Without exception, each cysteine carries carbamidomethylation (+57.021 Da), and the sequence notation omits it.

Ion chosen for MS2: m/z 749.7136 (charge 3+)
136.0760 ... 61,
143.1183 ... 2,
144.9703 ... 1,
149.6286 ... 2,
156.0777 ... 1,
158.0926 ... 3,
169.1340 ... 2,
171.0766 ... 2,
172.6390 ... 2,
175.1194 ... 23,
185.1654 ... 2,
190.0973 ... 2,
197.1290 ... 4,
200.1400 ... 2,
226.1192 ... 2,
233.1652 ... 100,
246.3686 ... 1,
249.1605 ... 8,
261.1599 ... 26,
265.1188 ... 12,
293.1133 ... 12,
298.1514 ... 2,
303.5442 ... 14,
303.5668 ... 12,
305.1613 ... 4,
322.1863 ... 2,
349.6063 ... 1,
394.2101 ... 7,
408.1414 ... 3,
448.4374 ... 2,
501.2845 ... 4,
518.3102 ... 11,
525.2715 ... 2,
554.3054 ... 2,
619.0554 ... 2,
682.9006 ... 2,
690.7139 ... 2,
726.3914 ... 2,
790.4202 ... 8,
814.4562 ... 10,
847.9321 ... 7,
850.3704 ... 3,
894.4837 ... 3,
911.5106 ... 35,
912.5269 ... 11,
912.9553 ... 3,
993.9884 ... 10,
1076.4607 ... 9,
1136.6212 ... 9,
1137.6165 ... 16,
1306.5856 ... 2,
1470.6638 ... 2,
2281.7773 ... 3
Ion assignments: y1+ 175.12, y2+ 322.19, y4+ 518.31, y7+ 814.46, y8+ 911.51, y10+ 1137.62, y13++ 726.39, y14++ 790.42, y15++ 847.93, y17++ 993.99, b2+ 261.16, y1-NH3+ 158.09, y2-NH3+ 305.16, y4-NH3+ 501.28, y8-NH3+ 894.48, a2+ 233.17, int. PV-CO 169.13, int. PV 197.13, int. QP 226.12, int. YE-CO 265.12, int. YE 293.11, int. PPAQ 394.21, int. YED 408.14, imm Y 136.08
Best candidate: FLYEDQTGRPQ[+0.9840]PPAQPVFR
Assignment confidence: moderate, 70%
Not ruled out: FLYEDQ[+0.9840]TGRPQPPAQPVFR [very low, 10%]
From protein: Collagen alpha-2(XI) chain (COL11A2, A0A9L0SVZ6)
Organism: Equus caballus

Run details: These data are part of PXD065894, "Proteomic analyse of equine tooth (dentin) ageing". The sample originates from Equus caballus. The peptides result from digestion with trypsin. Note that the instrument was Q Exactive HF.